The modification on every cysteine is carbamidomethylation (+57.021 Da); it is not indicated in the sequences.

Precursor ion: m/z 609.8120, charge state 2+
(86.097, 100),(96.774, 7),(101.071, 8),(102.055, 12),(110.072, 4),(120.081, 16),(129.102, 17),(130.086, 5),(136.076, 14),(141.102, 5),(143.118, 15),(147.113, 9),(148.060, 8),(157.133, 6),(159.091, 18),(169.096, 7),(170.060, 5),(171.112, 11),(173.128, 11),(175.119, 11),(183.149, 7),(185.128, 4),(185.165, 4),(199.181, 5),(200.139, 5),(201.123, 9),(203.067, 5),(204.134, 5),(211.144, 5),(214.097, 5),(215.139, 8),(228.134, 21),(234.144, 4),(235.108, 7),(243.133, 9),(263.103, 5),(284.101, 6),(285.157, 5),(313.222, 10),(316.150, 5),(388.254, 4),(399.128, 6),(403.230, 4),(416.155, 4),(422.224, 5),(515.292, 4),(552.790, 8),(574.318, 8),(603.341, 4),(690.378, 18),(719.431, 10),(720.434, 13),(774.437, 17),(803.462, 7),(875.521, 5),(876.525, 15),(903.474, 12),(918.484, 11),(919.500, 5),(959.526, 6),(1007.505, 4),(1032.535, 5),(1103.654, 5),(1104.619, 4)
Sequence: WNDISSLVER
Reliability: 0.99
Modifications: none; Error: +4.4 ppm; Explained intensity: 35%; Bonds covered: 7 of 9; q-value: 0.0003; Cleavage: one end was not made by the enzyme; Residues whose order the peaks leave open: S6-L7, V8-E9
Peak annotations: 86.097 [immonium L/I] | 102.055 [immonium E] | 159.091 [immonium W] | 175.119 [y1] | 284.101 [b2-NH3] | 316.150 [int. DIS] | 399.128 [b3-NH3] | 403.230 [y3] | 416.155 [b3] | 603.341 [y5] | 690.378 [y6] | 803.462 [y7] | 918.484 [y8] | 1032.535 [y9]

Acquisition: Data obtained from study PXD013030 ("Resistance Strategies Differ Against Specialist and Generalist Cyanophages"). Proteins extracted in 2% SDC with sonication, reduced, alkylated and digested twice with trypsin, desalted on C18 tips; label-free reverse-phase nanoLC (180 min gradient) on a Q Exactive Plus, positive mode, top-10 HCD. The sample: organism: Synechococcus; treatment: cyanophage infection. The enzyme used for digestion was trypsin. Peptide fragmentation: HCD.